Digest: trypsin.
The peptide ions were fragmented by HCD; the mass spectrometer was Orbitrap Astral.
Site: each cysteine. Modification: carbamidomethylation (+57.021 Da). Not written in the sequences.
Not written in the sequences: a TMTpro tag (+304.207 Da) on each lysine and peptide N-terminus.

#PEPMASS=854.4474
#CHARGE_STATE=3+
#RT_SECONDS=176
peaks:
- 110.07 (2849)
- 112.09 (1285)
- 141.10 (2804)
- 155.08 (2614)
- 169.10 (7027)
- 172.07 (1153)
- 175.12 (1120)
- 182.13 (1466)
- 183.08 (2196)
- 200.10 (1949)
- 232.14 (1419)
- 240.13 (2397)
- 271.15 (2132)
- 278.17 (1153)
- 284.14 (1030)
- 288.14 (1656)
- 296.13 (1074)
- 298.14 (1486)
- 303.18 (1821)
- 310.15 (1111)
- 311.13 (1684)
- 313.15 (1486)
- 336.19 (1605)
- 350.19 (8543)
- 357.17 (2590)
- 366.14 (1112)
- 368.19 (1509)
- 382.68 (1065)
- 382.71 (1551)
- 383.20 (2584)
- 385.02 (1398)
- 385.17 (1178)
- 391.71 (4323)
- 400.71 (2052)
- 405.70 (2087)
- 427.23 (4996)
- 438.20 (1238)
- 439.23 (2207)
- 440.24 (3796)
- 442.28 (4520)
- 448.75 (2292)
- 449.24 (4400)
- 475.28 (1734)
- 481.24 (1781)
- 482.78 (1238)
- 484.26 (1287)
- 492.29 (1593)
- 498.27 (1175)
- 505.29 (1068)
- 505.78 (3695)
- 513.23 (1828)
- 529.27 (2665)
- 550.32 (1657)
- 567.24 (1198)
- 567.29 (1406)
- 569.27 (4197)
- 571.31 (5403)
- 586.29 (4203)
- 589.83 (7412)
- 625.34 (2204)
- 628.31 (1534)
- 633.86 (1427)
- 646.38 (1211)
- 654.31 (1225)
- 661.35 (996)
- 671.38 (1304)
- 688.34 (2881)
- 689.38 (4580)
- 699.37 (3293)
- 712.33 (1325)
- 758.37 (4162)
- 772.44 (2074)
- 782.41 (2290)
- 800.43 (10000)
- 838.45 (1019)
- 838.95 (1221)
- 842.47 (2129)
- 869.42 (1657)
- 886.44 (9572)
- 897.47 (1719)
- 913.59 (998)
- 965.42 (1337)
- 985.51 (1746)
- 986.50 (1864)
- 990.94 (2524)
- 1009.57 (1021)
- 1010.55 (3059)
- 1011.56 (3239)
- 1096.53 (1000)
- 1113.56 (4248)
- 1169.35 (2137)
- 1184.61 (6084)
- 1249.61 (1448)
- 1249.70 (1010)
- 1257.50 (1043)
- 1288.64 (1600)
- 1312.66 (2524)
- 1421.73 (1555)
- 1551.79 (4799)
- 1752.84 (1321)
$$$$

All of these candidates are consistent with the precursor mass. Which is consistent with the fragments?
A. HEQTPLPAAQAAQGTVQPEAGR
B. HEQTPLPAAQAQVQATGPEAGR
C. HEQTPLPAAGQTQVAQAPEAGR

Candidate B.

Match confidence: very strong
Matched peaks: b4 800.43; y9 886.44; b3++ 350.19; b8++ 589.83; int. PA 169.10; y12 1184.61; b2 571.31; int. QAQV 427.23; y16 1551.79; b10++ 689.38; b1 442.28; b5++ 449.24; b4-H2O++ 391.71; y11 1113.56; y6 586.29; y6-NH3 569.27; y8 758.37; b5-H2O++ 440.24; b6++ 505.78; b3 699.37; b6 13C 1011.56; b6 1010.55; immonium H 110.07; int. PA-CO 141.10; y5 529.27; int. GP 155.08; y13 1312.66; int. PAA 240.13; b4-H2O 782.41; int. PAAQA 439.23; b9++ 625.34; b4++ 400.71; int. AQ 200.10; y3 303.18; y10 985.51; b5 897.47; y9-NH3 869.42; int. PAAQ 368.19; int. PEA 298.14; y2 232.14; int. PAAQAQ 567.29; a3 671.38; y10-H2O++ 484.26; immonium R-NH3 112.09; b13++ 13C 838.95; y1 175.12; b13++ 838.45; b9 1249.70; y11-NH3 1096.53